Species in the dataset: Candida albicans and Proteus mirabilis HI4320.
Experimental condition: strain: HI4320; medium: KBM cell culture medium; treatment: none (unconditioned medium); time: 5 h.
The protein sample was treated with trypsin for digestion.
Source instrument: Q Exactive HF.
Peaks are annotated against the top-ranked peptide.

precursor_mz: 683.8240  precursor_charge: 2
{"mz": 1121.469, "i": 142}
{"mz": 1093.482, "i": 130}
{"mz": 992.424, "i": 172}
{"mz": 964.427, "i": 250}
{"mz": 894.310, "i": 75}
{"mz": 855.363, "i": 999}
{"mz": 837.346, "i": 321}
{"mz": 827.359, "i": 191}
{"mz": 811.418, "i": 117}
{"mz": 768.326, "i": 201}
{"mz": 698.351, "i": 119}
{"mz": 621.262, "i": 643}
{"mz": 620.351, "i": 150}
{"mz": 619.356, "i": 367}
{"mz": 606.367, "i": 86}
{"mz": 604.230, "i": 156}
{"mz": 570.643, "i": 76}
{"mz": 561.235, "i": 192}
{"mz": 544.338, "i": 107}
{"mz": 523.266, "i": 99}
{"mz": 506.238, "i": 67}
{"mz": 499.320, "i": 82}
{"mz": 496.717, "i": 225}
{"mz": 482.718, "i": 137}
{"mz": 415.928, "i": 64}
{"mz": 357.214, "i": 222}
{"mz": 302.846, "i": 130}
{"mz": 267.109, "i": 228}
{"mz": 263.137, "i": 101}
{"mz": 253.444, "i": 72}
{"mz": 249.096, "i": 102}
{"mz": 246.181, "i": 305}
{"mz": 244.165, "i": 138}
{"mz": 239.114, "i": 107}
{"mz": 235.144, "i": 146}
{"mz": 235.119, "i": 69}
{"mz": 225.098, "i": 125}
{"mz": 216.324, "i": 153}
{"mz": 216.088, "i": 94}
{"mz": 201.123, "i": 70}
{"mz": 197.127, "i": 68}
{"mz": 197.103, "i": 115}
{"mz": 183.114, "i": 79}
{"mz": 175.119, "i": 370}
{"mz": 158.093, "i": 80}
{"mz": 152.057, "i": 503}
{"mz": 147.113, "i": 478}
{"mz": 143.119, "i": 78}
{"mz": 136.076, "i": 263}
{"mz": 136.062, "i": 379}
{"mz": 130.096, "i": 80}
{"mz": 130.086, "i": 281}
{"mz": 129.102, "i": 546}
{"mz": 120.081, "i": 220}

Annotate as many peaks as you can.
855.363 = b7, 621.262 = b5, 129.102 = y1-H2O, 147.113 = y1, 837.346 = b7-H2O, 246.181 = y2, 130.086 = y1-NH3, 136.076 = immonium Y, 964.427 = a8, 267.109 = int(HE), 496.717 = b8^2, 357.214 = y3-H2O, 120.081 = immonium F, 768.326 = b6, 561.235 = b9^2, 992.424 = b8, 604.230 = b5-NH3, 1121.469 = b9, 225.098 = int(SH), 197.103 = b2-NH3, 239.114 = int(HE-CO), 506.238 = b4

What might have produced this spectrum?
RGEYDFSHEVK (very high)

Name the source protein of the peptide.
D-2-hydroxyglutarate dehydrogenase (PMI1419, B4EX54, Proteus mirabilis), residues 657 to 667.